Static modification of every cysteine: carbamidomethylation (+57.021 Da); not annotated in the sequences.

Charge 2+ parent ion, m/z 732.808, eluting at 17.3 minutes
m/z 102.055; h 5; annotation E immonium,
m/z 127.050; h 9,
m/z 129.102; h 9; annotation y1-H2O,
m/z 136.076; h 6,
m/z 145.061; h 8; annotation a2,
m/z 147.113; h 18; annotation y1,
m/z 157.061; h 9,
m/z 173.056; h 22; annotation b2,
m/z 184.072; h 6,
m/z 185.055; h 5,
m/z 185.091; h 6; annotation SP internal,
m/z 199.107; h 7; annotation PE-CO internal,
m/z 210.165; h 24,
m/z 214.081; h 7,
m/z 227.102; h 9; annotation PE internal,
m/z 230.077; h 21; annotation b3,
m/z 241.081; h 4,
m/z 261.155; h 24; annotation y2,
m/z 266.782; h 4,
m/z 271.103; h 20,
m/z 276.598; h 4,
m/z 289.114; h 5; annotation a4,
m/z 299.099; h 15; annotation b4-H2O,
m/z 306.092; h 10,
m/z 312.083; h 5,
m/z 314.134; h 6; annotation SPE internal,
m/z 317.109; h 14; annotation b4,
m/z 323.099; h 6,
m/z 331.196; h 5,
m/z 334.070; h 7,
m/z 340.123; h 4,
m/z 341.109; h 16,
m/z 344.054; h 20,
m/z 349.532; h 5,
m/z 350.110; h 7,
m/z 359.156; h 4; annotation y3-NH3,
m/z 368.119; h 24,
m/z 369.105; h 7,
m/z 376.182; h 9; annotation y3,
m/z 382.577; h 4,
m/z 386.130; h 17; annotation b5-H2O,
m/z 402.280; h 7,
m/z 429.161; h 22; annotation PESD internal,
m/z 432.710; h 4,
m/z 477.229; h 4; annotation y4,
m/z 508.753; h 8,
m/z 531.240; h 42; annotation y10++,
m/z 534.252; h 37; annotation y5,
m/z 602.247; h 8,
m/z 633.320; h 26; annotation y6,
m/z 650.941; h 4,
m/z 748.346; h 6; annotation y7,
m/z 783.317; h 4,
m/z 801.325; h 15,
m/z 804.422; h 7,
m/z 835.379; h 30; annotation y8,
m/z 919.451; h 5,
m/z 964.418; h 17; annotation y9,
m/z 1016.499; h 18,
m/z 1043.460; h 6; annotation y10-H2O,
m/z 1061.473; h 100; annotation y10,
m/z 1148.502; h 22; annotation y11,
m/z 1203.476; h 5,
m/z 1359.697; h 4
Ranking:
1) N(+0.98)GGSSPESDVGTDNK (prob. 0.99)
Backbone bonds with an ion: 13 of 14
From protein: Probable JmjC domain-containing histone demethylation protein 2C (JMJD1C, Q15652)
Protein positions: 1985-1999
Species: Homo sapiens
Residues whose order the peaks leave open: N1-G2

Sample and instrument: Organism(s): Homo sapiens. Recorded for this sample: material: T lymphocyte nuclei; extract: TiO2 phosphopeptide enrichment; silac mix: resting vs IL-2 stimulated 5 min. Digest: trypsin. Fragment ions were generated by HCD.